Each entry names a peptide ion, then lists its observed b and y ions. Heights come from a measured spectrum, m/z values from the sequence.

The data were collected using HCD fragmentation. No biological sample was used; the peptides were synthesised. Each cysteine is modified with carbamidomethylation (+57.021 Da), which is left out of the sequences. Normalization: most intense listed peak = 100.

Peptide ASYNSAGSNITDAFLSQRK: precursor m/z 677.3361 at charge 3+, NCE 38
147.113 3 "y(1)" | 159.076 21 "b(2)" | 303.214 8 "y(2)" | 316.198 2 "y(5)²⁺" | 322.140 1 "b(3)" | 389.732 1 "y(6)²⁺"
425.251 5 "y(7)²⁺" | 431.272 10 "y(3)" | 436.183 2 "b(4)" | 482.764 1 "y(8)²⁺" | 518.305 55 "y(4)" | 523.215 1 "b(5)"
533.288 8 "y(9)²⁺" | 589.830 6 "y(10)²⁺" | 631.389 43 "y(5)" | 646.852 4 "y(11)²⁺" | 690.367 5 "y(12)²⁺" | 718.878 14 "y(13)²⁺"
754.397 8 "y(14)²⁺" | 778.457 39 "y(6)" | 797.913 6 "y(15)²⁺" | 849.494 69 "y(7)" | 854.934 1 "y(16)²⁺" | 964.521 50 "y(8)"
1065.569 100 "y(9)" | 1178.653 16 "y(10)" | 1292.696 10 "y(11)" | 1379.728 4 "y(12)" | 1436.749 8 "y(13)"

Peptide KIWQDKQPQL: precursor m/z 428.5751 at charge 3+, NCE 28
132.102 100 "y(1)" | 214.636 10 "b(3)²⁺" | 242.186 24 "b(2)" | 260.160 3 "y(2)" | 278.666 3 "b(4)²⁺" | 357.213 19 "y(3)"
400.227 3 "b(6)²⁺" | 428.266 100 "b(3)" | 464.256 83 "b(7)²⁺" | 485.272 3 "y(4)" | 512.782 66 "b(8)²⁺" | 556.324 10 "b(4)"
576.812 26 "b(9)²⁺" | 613.367 5 "y(5)" | 671.351 39 "b(5)" | 728.394 6 "y(6)" | 799.446 93 "b(6)" | 927.505 49 "b(7)"
1024.557 3 "b(8)"

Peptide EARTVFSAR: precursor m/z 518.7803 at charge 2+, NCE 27
175.119 18 "y(1)" | 201.087 1 "b(2)" | 246.156 2 "y(2)" | 333.188 6 "y(3)" | 357.188 5 "b(3)" | 396.206 1 "b(7)²⁺"
418.741 2 "y(7)²⁺" | 454.259 100 "y(8)²⁺" | 458.236 1 "b(4)" | 480.257 14 "y(4)" | 557.304 2 "b(5)" | 579.325 5 "y(5)"
680.373 10 "y(6)" | 704.373 4 "b(6)" | 791.405 4 "b(7)" | 862.442 11 "b(8)"

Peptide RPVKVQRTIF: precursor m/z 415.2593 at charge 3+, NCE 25
166.086 66 "y(1)" | 241.166 2 "b(4)²⁺" | 254.161 11 "b(2)" | 279.170 4 "y(2)" | 290.700 26 "b(5)²⁺" | 353.230 28 "b(3)"
382.227 16 "y(6)²⁺" | 432.780 9 "b(7)²⁺" | 446.274 7 "y(7)²⁺" | 481.325 57 "b(4)" | 483.304 28 "b(8)²⁺" | 495.808 3 "y(8)²⁺"
536.319 18 "y(4)" | 539.846 100 "b(9)²⁺" | 544.335 24 "y(9)²⁺" | 580.393 3 "b(5)" | 664.378 71 "y(5)" | 763.446 31 "y(6)"
891.541 5 "y(7)" | 1087.662 2 "y(9)"

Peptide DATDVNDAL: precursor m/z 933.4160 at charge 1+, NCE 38
132.102 6 "y(1)" | 187.071 100 "b(2)" | 203.139 5 "y(2)" | 288.119 33 "b(3)" | 403.146 43 "b(4)"

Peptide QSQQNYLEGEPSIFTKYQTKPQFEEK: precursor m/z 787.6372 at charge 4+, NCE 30
147.113 7 "y(1)" | 216.098 6 "b(2)" | 276.155 9 "y(2)" | 344.156 10 "b(3)" | 389.193 2 "y(6)²⁺" | 405.198 1 "y(3)"
472.215 7 "b(4)" | 552.266 6 "y(4)" | 586.258 22 "b(5)" | 649.325 5 "y(10)²⁺" | 657.679 50 "y(16)³⁺" | 713.372 6 "y(11)²⁺"
719.700 2 "y(18)³⁺" | 749.321 27 "b(6)" | 762.714 3 "y(19)³⁺" | 763.896 8 "y(12)²⁺" | 777.378 59 "y(6)" | 837.430 31 "y(13)²⁺"
862.405 10 "b(7)" | 893.972 16 "y(14)²⁺" | 905.473 9 "y(7)" | 937.488 18 "y(15)²⁺" | 986.015 100 "y(16)²⁺" | 991.448 5 "b(8)"
1006.520 12 "y(8)" | 1048.469 5 "b(9)" | 1050.536 2 "y(17)²⁺" | 1079.047 28 "y(18)²⁺" | 1134.579 13 "y(9)" | 1143.568 21 "y(19)²⁺"
1177.512 5 "b(10)" | 1200.110 5 "y(20)²⁺" | 1297.642 11 "y(10)" | 1298.638 10 "b(22)²⁺" | 1425.737 6 "y(11)" | 1526.785 2 "y(12)"